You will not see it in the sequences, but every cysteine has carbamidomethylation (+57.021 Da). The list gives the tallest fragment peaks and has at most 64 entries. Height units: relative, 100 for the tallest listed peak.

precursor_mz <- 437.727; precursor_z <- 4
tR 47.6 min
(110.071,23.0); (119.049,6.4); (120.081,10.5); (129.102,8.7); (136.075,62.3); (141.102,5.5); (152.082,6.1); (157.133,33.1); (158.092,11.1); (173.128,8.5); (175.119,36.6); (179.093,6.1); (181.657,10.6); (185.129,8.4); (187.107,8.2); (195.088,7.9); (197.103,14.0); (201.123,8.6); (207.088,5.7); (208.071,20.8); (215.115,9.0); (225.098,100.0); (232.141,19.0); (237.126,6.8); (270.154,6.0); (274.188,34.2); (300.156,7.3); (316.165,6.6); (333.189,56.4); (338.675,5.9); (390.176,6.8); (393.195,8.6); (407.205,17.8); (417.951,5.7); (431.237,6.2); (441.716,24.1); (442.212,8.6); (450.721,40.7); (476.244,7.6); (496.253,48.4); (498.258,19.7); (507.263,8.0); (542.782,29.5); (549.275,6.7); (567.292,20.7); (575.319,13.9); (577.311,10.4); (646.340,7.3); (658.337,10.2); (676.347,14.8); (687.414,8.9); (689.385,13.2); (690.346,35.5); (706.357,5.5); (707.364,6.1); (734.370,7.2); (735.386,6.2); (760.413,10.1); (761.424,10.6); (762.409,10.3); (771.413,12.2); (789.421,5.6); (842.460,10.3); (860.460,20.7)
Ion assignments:
y1+: 175.119
y2+: 232.141
y3+: 333.189
y4+: 496.253
y5+: 567.292
y7+: 735.386
y15++: 762.409
b2+: 225.098
b7+: 676.347
b7++: 338.675
b8++: 407.205
b9++: 450.721
b10++: 507.263
b11++: 542.782
y1-NH3+: 158.092
y2-NH3+: 215.115
y3-NH3+: 316.165
y5-H2O+: 549.275
b2-H2O+: 207.088
b7-H2O+: 658.337
b9-H2O++: 441.716
b10-H2O++: 498.258
a2+: 197.103
internal IA-CO: 157.133
internal SI-CO: 173.128
internal IA: 185.129
internal SV: 187.107
internal SI: 201.123
internal PAHSIA: 577.311
imm. H: 110.071
imm. Y: 136.075
Suggested sequence: SHPSVPAHSIAPAYTGR
Certainty: 99%
Runners-up: none
Modified residues: none; Molecular formula: C77H118N24O23; Bond coverage: 11 of 16; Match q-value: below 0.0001; From protein: Glutamate decarboxylase (gadB, I6YG46); Protein positions: 4-20; Species: Mycobacterium tuberculosis; Observed mass: 1746.879 Da; Order not shown by the fragments: S1-H2, P3-A7

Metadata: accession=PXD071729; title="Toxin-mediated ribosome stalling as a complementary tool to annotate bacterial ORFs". The sample was taken from Mycobacterium tuberculosis H37Rv. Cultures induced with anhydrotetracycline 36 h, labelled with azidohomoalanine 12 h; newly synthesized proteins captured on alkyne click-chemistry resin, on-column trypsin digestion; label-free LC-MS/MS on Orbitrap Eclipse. The protease here was trypsin. These spectra were measured on Orbitrap Eclipse.